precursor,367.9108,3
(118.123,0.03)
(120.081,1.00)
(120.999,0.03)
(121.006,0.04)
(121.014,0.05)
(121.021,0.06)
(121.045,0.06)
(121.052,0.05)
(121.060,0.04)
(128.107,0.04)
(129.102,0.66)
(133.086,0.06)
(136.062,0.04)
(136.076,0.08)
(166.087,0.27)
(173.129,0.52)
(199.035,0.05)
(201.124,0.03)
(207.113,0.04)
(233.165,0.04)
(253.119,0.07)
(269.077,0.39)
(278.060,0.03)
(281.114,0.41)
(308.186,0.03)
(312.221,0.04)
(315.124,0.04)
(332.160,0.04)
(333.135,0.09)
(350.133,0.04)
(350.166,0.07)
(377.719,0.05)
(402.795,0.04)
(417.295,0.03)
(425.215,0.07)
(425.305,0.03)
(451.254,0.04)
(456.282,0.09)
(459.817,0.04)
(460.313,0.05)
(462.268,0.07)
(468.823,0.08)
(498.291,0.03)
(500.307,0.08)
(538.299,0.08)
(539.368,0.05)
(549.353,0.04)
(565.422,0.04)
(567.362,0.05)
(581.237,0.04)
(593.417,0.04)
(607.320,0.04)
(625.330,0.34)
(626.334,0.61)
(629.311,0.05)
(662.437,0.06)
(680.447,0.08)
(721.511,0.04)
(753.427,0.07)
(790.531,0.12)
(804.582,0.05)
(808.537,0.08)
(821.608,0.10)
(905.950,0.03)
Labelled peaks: 120.081 immonium F | 129.102 b2++ | 166.087 y1 | 468.823 b8++ | 253.119 y2 | 460.313 b8-NH3++ | 567.362 int PRILS | 312.221 b5++ | 459.817 b8-H2O++ | 425.305 b7++
Possible identities:
1. KKLPRILSF | 0.95
PTMs: none
Calculated monoisotopic mass: 1100.7070 Da
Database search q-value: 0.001
Neutral mass: 1100.711 Da
Order not fixed by the main ion series: L3-R5

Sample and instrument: Species of origin: Homo sapiens. Sample conditions: material: primary tumor tissue (colon); clinical group: colorectal adenocarcinoma; extract: HLA class I peptides (W6/32 immunoprecipitation). Take into account that no protease digestion was applied to these peptides. The instrument was Orbitrap Ascend.